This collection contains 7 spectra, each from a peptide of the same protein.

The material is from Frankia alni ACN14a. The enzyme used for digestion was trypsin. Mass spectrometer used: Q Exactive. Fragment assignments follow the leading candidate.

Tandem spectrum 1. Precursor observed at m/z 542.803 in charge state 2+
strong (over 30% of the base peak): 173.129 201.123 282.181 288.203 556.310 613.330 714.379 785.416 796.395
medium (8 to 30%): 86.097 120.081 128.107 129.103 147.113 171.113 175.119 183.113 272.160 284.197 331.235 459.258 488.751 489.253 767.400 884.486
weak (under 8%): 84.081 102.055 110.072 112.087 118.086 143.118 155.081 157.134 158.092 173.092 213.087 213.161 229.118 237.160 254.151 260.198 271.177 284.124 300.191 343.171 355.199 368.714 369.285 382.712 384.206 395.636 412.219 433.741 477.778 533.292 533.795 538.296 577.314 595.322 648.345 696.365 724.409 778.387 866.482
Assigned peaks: y1 = 147.113; y5 = 459.258; y6 = 556.310; y7 = 613.330; y8 = 714.379; y9 = 785.416; y10 = 884.486; b2 = 201.123; b3 = 300.191; y1-H2O = 129.103; y6-H2O = 538.296; y7-H2O = 595.322; y8-H2O = 696.365; y9-H2O = 767.400; y9-H2O²⁺ = 384.206; y10-H2O = 866.482; y10-H2O²⁺ = 433.741; b2-H2O = 183.113; b3-H2O = 282.181; a2 = 173.129; precursor-H2O²⁺ = 533.795; internal VA-CO = 143.118; internal GP = 155.081; internal VA = 171.113; internal AT = 173.092; internal TVA-H2O = 254.151; internal TVA = 272.160; Imm-K-NH3 = 84.081
Potential peptides: {"VTVATGPPGTGK": 0.99}

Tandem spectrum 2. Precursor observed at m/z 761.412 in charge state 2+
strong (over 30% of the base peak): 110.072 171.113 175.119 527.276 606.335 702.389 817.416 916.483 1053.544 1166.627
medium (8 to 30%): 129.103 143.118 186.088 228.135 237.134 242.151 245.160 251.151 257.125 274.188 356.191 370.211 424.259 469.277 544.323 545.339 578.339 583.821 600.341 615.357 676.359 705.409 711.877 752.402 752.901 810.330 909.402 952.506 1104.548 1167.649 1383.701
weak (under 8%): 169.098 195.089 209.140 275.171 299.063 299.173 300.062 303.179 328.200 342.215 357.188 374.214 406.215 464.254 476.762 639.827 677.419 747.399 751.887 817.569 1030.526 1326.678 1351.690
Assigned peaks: y1 = 175.119; y2 = 303.179; y3 = 374.214; y5 = 544.323; y6 = 615.357; y7 = 702.389; y8 = 817.416; y9 = 916.483; y10 = 1053.544; y10²⁺ = 527.276; y11 = 1166.627; y11²⁺ = 583.821; y13²⁺ = 676.359; y14²⁺ = 711.877; b2 = 171.113; b3 = 228.135; b4 = 356.191; b5 = 469.277; b6 = 606.335; b7 = 705.409; y3-NH3 = 357.188; a2 = 143.118; a4 = 328.200; a6 = 578.339; precursor-H2O²⁺ = 752.402; precursor-NH3²⁺ = 752.901; internal GQ = 186.088; internal HV-CO = 209.140; internal HV = 237.134; internal QL = 242.151; internal LH = 251.151; internal AGQ = 257.125; internal GQL = 299.173; internal AGQL = 370.211; Imm-H = 110.072
Potential peptides: {"VAGQLHVDSAGLAQR": 0.99}

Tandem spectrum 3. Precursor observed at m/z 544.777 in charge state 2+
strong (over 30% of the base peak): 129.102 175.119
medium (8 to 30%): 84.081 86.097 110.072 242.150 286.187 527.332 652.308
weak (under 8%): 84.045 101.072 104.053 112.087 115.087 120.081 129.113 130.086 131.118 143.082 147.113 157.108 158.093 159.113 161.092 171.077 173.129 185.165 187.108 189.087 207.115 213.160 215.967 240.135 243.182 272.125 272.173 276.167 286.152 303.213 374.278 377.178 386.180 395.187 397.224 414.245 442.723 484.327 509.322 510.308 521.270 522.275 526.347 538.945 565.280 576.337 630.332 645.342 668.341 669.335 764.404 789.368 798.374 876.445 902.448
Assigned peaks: y1 = 175.119; y5 = 565.280; y6 = 652.308; y7 = 789.368; y7²⁺ = 395.187; y8 = 902.448; b2 = 187.108; y1-H2O = 157.108; y1-NH3 = 158.093; y7-H2O²⁺ = 386.180; y8-H2O²⁺ = 442.723; a2 = 159.113; internal TS-CO = 161.092; internal TS-H2O = 171.077; internal VL-CO = 185.165; internal TS = 189.087; internal VL = 213.160; Imm-L/I = 86.097; Imm-M = 104.053; Imm-H = 110.072; Imm-R-NH3 = 112.087; Imm-R = 129.113
Potential peptides: {"SVLHSAMTSR": 0.90}

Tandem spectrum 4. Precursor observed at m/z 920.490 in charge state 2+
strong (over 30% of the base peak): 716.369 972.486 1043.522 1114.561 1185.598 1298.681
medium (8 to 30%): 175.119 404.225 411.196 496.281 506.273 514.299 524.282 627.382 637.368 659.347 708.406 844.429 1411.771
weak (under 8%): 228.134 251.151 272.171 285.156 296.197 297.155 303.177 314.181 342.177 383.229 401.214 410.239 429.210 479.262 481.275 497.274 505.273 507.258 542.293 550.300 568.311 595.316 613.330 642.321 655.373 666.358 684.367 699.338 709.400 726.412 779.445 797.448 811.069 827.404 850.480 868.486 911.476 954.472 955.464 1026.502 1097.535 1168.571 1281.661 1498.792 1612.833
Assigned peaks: y1 = 175.119; y2 = 303.177; y3 = 404.225; y4 = 505.273; y6 = 659.347; y7 = 716.369; y8 = 844.429; y9 = 972.486; y10 = 1043.522; y11 = 1114.561; y12 = 1185.598; y13 = 1298.681; y14 = 1411.771; y15 = 1498.792; y17 = 1612.833; b3 = 228.134; b4 = 285.156; b5 = 342.177; b6 = 429.210; b7 = 542.293; b8 = 655.373; b9 = 726.412; b10 = 797.448; b11 = 868.486; y6-NH3 = 642.321; y7-NH3 = 699.338; y8-NH3 = 827.404; y9-H2O = 954.472; y9-NH3 = 955.464; y10-NH3 = 1026.502; y11-NH3 = 1097.535; y12-NH3 = 1168.571; y13-NH3 = 1281.661; b6-H2O = 411.196; b7-H2O = 524.282; b8-H2O = 637.368; b9-H2O = 708.406; b10-H2O = 779.445; b11-H2O = 850.480; a5 = 314.181; a6 = 401.214; a7 = 514.299; a8 = 627.382; precursor-H2O²⁺ = 911.476
Potential peptides: {"GGLGGSLLAAAQQGPGTTQR": 0.99}

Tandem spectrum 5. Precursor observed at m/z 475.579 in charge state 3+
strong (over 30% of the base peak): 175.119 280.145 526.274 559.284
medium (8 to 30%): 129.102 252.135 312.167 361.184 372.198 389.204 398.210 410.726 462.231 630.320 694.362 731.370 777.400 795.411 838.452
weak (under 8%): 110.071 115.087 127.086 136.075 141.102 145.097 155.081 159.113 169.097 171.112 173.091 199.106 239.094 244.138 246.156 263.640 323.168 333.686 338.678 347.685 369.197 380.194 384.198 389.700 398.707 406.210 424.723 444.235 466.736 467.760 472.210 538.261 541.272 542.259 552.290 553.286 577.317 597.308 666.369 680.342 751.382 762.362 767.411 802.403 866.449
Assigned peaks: y1 = 175.119; y3 = 361.184; y4 = 462.231; y5 = 559.284; y5²⁺ = 280.145; y6 = 630.320; y7 = 731.370; y8 = 802.403; b2 = 244.138; b3 = 372.198; b5 = 526.274; b5²⁺ = 263.640; b6²⁺ = 312.167; b7 = 694.362; b7²⁺ = 347.685; b8 = 795.411; b8²⁺ = 398.210; b9 = 866.449; y5-H2O = 541.272; y5-NH3 = 542.259; b7-H2O²⁺ = 338.678; b8-H2O = 777.400; b8-H2O²⁺ = 389.204; b8-NH3²⁺ = 389.700; b9-H2O²⁺ = 424.723; a7 = 666.369; a8 = 767.411; a9 = 838.452; internal PG-CO = 127.086; internal PA-CO = 141.102; internal AT-CO = 145.097; internal PG = 155.081; internal PA = 169.097; internal PT-CO = 171.112; internal AT = 173.091; internal PT = 199.106; internal PGP = 252.135; internal QPGP = 380.194
Potential peptides: {"SRQPGPATAPTADR": 0.99}

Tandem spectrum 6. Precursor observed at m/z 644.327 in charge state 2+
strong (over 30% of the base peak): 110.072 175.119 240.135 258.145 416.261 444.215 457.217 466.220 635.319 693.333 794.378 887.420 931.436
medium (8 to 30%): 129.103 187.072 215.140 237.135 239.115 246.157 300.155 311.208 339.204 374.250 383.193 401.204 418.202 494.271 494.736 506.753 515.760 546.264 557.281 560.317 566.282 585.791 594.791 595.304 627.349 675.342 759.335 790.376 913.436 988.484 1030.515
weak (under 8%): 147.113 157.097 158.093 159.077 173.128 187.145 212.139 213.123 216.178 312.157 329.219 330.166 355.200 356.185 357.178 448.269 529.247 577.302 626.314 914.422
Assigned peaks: y1 = 175.119; y4 = 418.202; y5 = 546.264; y6 = 693.333; y7 = 794.378; y8 = 931.436; y8²⁺ = 466.220; y9 = 1030.515; y9²⁺ = 515.760; y10²⁺ = 566.282; y11²⁺ = 594.791; b2 = 157.097; b3 = 258.145; b5 = 494.271; y1-NH3 = 158.093; y8-H2O = 913.436; y8-NH3 = 914.422; y8-H2O²⁺ = 457.217; y9-H2O²⁺ = 506.753; y11-H2O²⁺ = 585.791; b3-H2O = 240.135; b4-H2O = 339.204; b6-H2O = 577.302; a2 = 129.103; precursor-H2O²⁺ = 635.319; internal GT = 159.077; internal VH = 237.135; internal HT = 239.115; Imm-H = 110.072
Potential peptides: {"VGTVHTFQGGER": 0.99}
Likely co-fragmented peptide: ADLTPDDADARK, 2+, precursor 644.31. Ions: y1 = 147.113; b2 = 187.072; b3 = 300.155; y3 = 374.250; b4 = 401.204; y5 = 560.317; y6 = 675.342; y8 = 887.420

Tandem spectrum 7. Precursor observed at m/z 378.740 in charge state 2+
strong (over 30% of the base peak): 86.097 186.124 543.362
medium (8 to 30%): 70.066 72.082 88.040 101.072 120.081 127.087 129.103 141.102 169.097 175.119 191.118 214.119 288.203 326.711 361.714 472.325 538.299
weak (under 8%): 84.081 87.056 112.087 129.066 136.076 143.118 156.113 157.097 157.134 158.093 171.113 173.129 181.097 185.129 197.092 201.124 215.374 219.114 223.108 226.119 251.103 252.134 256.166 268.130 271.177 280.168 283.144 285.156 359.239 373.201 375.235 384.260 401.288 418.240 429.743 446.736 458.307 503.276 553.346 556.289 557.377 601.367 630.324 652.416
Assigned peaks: y1 = 175.119; y2 = 288.203; y3 = 401.288; y4 = 472.325; y5 = 543.362; b2 = 214.119; b3 = 285.156; y1-NH3 = 158.093; y2-NH3 = 271.177; y3-NH3 = 384.260; b2-NH3 = 197.092; b3-NH3 = 268.130; a1 = 87.056; a2 = 186.124; internal VA-CO = 143.118; internal AL-CO = 157.134; internal VA = 171.113; internal AL = 185.129; internal AAL = 256.166; Imm-V = 72.082; Imm-L/I = 86.097; Imm-R-NH3 = 112.087
Potential peptides: {"NVAALLR": 0.99}

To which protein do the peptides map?
EF-hand domain-containing protein (FRAAL2455, Q0RMZ2).

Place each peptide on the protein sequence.
SRQPGPATAPTADR (251-264), NVAALLR (471-477), SVLHSAMTSR (542-551), VTVATGPPGTGK (552-563), VAGQLHVDSAGLAQR (680-694), VGTVHTFQGGER (1041-1052), GGLGGSLLAAAQQGPGTTQR (1104-1123).

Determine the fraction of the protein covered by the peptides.
Coverage: 90 of 1227 residues, 7%.